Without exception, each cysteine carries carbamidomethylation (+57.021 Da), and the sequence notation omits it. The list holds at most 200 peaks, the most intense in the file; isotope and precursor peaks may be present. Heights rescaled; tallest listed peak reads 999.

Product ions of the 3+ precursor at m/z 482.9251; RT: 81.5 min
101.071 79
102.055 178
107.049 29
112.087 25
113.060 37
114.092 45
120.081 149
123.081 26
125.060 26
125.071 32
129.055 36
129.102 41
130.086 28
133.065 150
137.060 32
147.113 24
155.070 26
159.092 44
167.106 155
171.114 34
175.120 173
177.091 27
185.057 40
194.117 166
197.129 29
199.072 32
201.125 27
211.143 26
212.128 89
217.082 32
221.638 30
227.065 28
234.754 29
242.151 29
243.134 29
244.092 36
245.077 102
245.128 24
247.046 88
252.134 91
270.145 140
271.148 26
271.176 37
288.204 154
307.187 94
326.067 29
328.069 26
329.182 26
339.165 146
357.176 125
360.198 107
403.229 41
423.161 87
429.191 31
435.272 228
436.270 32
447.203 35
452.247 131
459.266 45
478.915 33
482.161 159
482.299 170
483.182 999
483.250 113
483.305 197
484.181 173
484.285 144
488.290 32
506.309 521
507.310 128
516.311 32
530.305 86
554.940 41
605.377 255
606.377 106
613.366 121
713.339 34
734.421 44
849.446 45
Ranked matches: {"[Acetyl]-VQSLQDEVAFLR": 0.90}
Elemental formula: C64H103N17O21; Calculated mass: 1445.7514 Da; Precursor mass error: +1.4 ppm; Matched intensity: 43%; Precursor neutral mass: 1445.753 Da; Stretches of unproven order: V1-Q2, L4-Q5
Annotation: {"506.309": "y(4)", "605.377": "y(5)", "435.272": "y(3)", "102.055": "immonium E", "175.120": "y(1)", "288.204": "y(2)", "120.081": "immonium F", "339.165": "b(3)-H2O", "270.145": "b(2)", "452.247": "b(4)-H2O", "507.310": "y(4) isotope", "357.176": "b(3)", "606.377": "y(5) isotope", "245.077": "int DE", "252.134": "b(2)-H2O", "101.071": "immonium Q", "849.446": "y(7)", "114.092": "a(1)", "734.421": "y(6)", "271.176": "y(2)-NH3", "244.092": "int QD", "713.339": "b(6)", "171.114": "int VA", "217.082": "int DE-CO", "242.151": "a(2)", "227.065": "int DE-H2O", "201.125": "int SL", "329.182": "a(3)", "271.148": "b(2) isotope", "112.087": "immonium R-NH3"}

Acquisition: The study's record names Homo sapiens and Mus musculus. The sample: strain: hiPSC-derived induced neurons; material: induced neurons; time: 3 weeks; extract: postsynaptic density fraction. Digestion: trypsin. Instrument: Q Exactive; fragmentation: HCD.